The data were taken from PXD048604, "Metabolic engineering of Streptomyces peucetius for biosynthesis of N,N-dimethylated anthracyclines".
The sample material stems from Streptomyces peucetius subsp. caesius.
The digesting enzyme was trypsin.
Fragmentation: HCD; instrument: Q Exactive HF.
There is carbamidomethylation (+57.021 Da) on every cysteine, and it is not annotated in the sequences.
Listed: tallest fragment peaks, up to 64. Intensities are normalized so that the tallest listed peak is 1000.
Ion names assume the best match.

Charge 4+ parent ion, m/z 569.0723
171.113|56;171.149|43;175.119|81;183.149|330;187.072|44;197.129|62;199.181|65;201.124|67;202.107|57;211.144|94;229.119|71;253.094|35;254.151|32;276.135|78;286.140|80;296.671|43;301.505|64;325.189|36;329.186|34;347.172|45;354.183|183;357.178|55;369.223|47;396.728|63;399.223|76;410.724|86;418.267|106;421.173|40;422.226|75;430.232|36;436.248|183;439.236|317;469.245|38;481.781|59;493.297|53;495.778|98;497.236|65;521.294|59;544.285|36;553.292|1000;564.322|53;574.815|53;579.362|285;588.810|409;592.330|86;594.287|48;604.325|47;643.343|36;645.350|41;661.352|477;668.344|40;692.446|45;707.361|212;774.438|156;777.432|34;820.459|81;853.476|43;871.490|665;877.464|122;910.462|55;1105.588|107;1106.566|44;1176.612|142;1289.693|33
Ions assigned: 418.267 y(4), 604.325 y(6) +GE, 661.352 y(7) +G, 774.438 y(8) +I, 871.490 y(9) +P, 436.248 y(9)++, 422.226 b(4), 521.294 b(5) +V, 592.330 b(6) +A, 296.671 b(6)++, 707.361 b(7) +D, 354.183 b(7)++, 410.724 b(8)++ +L, 877.464 b(9) +G, 439.236 b(9)++, 495.778 b(10)++ +L, 553.292 b(11)++ +D, 1176.612 b(12) +A, 588.810 b(12)++, 1289.693 b(13) +I, 645.350 b(13)++, 201.124 y(4)-NH3++, 643.343 y(7)-H2O, 853.476 y(9)-H2O, 430.232 b(9)-H2O++, 544.285 b(11)-H2O++, 493.297 a(5), 171.113 int VA, 183.149 int IP-CO, 187.072 int AD, 211.144 int IP, 229.119 int DL, 286.140 int VAD, 325.189 int PIGG, 357.178 int ADLG, 399.223 int VADL
Sequence: ARGHVADLGLDAIIPIGGEGTLK
Confidence in the match: 0.99
Elemental formula: C100H169N29O31; Error: +2.7 ppm; Matched intensity: 76%; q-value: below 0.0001; Source protein: ATP-dependent 6-phosphofructokinase (pfkA, A0ABY6I228); Organism: Streptomyces peucetius; Neutral mass: 2272.260 Da; Residues the ladder does not order: A1-H4, G18-E19, G20-K23